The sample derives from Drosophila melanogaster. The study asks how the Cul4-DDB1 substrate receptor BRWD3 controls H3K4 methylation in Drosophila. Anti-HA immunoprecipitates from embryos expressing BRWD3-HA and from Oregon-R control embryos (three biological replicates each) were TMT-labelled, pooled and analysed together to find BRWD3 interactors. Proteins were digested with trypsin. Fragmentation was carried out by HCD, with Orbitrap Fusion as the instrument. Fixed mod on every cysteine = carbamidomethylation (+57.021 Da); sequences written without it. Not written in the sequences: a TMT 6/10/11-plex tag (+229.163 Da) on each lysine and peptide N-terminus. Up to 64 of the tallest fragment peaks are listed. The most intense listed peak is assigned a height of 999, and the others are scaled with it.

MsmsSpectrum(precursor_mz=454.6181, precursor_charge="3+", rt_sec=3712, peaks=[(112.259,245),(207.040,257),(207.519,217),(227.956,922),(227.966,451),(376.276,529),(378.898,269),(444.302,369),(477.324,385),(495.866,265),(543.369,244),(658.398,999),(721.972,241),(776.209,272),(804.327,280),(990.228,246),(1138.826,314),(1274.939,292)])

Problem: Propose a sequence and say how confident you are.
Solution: LTVDLNTK (prob. 99%)

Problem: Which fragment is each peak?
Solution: 376.276 -> y1+; 444.302 -> b2+; 477.324 -> y2+; 543.369 -> b3+; 658.398 -> b4+

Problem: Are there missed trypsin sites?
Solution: No.